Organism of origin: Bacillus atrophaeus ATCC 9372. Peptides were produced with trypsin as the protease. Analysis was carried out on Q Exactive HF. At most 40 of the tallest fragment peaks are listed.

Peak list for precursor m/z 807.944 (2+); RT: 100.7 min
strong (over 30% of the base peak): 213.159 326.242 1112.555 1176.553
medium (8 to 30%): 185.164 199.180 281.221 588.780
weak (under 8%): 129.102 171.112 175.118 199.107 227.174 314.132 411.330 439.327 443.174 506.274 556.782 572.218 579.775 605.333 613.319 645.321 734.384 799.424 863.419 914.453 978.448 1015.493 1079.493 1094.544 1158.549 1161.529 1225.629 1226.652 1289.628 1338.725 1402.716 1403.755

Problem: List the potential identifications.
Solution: VIIIPTDEEVM(ox)IAR
Confidence: near certain, 99%

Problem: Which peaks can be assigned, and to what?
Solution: 213.159 b2, 1176.553 y10, 326.242 b3, 1112.555 y10-64, 185.164 a2, 588.780 y10^2, 199.180 int(II-28), 1289.628 y11, 1225.629 y11-64, 978.448 y8, 1079.493 y9, 227.174 int(II), 1402.716 y12, 863.419 y7, 1158.549 y10-18, 645.321 y11^2, 1338.725 y12-64, 411.330 a4, 439.327 b4, 556.782 y10-64^2, 605.333 y5, 799.424 prec-17^2, 734.384 y6, 175.118 y1, 171.112 int(PT-28), 199.107 int(PT), 914.453 y8-64, 579.775 y10-18^2, 443.174 int(PTDE), 613.319 y11-64^2, 506.274 y4, 572.218 int(PTDEE), 314.132 int(PTD)

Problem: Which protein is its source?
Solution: Acetate kinase (ackA, A0ABN3ZCA5), residues 375 to 388.

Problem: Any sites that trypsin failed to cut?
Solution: No.